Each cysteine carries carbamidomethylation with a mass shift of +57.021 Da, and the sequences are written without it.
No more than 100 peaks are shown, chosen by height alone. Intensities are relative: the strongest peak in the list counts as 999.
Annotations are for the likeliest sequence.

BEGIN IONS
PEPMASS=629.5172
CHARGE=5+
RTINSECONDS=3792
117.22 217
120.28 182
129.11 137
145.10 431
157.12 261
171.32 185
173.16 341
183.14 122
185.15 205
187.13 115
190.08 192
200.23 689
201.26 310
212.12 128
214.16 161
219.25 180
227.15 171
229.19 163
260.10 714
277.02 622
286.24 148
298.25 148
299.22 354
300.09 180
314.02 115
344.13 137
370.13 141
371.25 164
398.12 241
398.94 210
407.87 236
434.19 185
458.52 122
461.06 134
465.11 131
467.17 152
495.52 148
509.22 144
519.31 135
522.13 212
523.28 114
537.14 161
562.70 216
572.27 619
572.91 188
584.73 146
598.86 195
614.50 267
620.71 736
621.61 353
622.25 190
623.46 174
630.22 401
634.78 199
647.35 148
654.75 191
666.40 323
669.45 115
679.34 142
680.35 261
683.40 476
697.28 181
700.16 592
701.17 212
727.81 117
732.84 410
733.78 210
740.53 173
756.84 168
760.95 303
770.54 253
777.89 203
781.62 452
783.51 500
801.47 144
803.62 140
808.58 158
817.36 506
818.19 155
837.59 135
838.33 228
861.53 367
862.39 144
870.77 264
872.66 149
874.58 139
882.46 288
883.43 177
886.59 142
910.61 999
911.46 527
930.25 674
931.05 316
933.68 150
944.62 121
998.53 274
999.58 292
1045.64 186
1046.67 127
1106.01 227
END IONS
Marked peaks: 572.27 y10++, 700.16 y13++, 781.62 y14++, 817.36 y15++, 930.25 y17++, 620.71 y17+++, 998.53 y18++, 666.40 y18+++, 861.53 y23+++, 145.10 b2+, 157.12 y1-H2O+, 120.28 immonium F
Proposed peptide: SGATVFAYHVDHPEAYGVVTLDESGRPLR [0.99]
Mass error: +0.8 ppm | Share of listed intensity explained: 21%

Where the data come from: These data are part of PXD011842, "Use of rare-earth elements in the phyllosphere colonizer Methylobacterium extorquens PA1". The sample derives from Methylorubrum extorquens PA1. The sample: strain: PA1; material: bacterial cells. Proteins were proteolysed with trypsin. Tandem mass spectra were obtained on Orbitrap Fusion by means of HCD fragmentation. MS2 resolution: low (0.5 m/z tolerance).